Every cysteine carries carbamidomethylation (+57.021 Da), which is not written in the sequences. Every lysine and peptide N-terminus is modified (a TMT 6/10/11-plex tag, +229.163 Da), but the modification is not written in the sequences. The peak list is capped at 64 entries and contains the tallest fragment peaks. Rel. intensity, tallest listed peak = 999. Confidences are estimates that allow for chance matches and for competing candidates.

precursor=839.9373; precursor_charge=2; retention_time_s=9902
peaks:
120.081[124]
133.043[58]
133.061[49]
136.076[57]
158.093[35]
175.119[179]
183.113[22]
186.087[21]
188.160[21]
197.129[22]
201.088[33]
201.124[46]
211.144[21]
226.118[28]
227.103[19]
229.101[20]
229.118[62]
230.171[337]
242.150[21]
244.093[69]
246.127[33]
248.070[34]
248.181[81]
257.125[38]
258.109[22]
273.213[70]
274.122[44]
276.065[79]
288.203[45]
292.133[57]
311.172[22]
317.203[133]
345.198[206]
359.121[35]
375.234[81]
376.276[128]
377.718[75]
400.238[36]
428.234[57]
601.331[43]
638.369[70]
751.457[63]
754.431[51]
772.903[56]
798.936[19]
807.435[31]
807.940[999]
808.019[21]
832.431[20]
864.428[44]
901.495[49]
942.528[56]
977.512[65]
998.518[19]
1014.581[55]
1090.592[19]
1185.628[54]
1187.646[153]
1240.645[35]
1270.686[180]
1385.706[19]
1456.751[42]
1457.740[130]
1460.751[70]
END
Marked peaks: 133.043 -> imm. C(cam) | 158.093 -> y1-17 | 175.119 -> y1 | 230.171 -> tag ion | 288.203 -> y2 | 317.203 -> a1 | 345.198 -> b1 | 375.234 -> y3 | 428.234 -> b2-64 | 638.369 -> b4-64 | 751.457 -> b5-64 | 807.940 -> precursor-64^2 | 864.428 -> y7 | 977.512 -> y8 | 998.518 -> b7-64 | 1090.592 -> y9 | 1187.646 -> y10 | 1240.645 -> b9-64 | 1270.686 -> y11-64
Possible identities:
1. DM[Oxidation]PLLSCLESLR (0.99)
PTMs: oxidation on M2; Error: -1.9 ppm; Share of listed intensity explained: 57%; Bonds covered: 8 of 11; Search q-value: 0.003; Species: Homo sapiens; Neutral mass: 1677.860 Da

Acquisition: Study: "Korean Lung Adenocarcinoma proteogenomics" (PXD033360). Sample source (organism): Homo sapiens. Sample details: material: lung tissue; clinical group: never-smoker lung adenocarcinoma without EGFR or ALK alteration; extract: tryptic peptides, high-pH reversed-phase fraction, global proteome; fraction: 14. The protein sample was treated with trypsin for digestion. These are HCD spectra acquired on Q Exactive.